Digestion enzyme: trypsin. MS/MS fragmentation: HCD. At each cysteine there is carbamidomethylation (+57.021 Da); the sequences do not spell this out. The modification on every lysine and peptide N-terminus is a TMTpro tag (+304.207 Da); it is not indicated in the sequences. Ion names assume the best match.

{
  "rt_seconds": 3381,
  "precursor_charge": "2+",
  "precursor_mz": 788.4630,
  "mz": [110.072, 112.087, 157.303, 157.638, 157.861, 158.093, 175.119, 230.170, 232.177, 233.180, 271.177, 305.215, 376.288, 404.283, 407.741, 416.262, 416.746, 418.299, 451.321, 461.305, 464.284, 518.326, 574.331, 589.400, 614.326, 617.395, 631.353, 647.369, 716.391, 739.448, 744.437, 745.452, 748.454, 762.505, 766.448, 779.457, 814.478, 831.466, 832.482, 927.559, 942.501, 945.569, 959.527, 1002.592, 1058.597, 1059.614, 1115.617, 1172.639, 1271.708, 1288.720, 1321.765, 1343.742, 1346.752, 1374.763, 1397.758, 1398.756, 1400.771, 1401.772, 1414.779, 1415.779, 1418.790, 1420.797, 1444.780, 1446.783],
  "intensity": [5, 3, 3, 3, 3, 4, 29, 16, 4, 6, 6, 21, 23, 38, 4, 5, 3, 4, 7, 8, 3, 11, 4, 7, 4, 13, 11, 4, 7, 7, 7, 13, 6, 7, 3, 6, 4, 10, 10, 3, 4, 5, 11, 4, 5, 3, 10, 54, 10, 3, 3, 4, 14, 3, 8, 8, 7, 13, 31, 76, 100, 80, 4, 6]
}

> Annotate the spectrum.
imm R-17 at 112.09; y1-17 at 158.09; y1 at 175.12; y2-17 at 271.18; intact tag at 305.22; a1 at 376.29; b1 at 404.28; y4 at 416.26; b2 at 461.31; b3 at 518.33; y6 at 574.33; a4 at 589.40; y7-17 at 614.33; b4 at 617.40; y7 at 631.35; y8 at 744.44; b5 at 745.45; precursor-18(2+) at 779.46; b6-18 at 814.48; y9 at 831.47; b6 at 832.48; b7-18 at 927.56; y10-17 at 942.50; b7 at 945.57; y10 at 959.53; b8 at 1002.59; y11 at 1058.60; b9 at 1059.61; y12 at 1115.62; y13 at 1172.64; b12 at 1288.72

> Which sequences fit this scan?
VGGVQSLGGTGALR
Confidence: 99%